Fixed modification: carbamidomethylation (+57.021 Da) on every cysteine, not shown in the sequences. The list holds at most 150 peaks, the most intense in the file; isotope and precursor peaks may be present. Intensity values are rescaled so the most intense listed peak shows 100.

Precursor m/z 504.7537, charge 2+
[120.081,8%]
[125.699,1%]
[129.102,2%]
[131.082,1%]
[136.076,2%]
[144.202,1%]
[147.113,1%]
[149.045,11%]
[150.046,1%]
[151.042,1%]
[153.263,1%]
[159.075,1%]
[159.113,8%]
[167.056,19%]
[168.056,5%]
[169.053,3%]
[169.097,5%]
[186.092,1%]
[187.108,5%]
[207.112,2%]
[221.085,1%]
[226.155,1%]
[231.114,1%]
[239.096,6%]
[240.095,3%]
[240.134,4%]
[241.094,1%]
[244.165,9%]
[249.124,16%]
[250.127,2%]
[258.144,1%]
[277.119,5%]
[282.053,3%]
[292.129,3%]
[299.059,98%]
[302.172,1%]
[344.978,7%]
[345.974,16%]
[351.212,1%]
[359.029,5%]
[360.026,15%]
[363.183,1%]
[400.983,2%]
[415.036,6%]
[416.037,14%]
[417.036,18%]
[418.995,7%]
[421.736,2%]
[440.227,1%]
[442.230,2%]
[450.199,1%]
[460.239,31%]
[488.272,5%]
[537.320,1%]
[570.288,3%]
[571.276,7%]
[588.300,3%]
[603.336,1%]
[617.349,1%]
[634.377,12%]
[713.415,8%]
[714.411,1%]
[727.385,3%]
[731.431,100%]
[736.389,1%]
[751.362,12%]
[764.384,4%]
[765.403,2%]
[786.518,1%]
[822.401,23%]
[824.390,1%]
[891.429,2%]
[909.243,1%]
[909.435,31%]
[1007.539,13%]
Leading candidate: VSAYQPSEK (near certain)
Mods: none; Theoretical neutral mass: 1007.4924 Da; Mass error: +0.5 ppm; Backbone bonds with an ion: 7 of 8; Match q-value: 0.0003; Protein match: Serine/threonine-protein kinase RIO1 (LOC113497136, A0A7E5VVH7); Species: Trichoplusia ni
Assigned peaks: y1 147.113 | y3 363.183 | y4 460.239 | y5 588.300 | y6 751.362 | y7 822.401 | y8 909.435 | b2 187.108 | b3 258.144 | y1-H2O 129.102 | y4-H2O 442.230 | y5-H2O 570.288 | y5-NH3 571.276 | y8-H2O 891.429 | b2-H2O 169.097 | b3-H2O 240.134 | a2 159.113 | int. SAYQ 450.199 | imm(Y) 136.076

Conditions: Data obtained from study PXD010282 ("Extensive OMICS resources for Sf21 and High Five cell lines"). Species in the dataset: Spodoptera frugiperda and Trichoplusia ni. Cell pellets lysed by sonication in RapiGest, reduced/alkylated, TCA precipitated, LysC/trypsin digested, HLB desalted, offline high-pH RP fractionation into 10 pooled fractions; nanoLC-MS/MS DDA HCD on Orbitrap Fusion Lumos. Sample details: strain: High Five; material: cells; extract: tryptic peptides, high pH reversed-phase prefractionated; method: MaxQuant Andromeda peak list, HCD FTMS. For digestion, trypsin was used. The software merged each recognised isotope cluster into one peak at charge 1.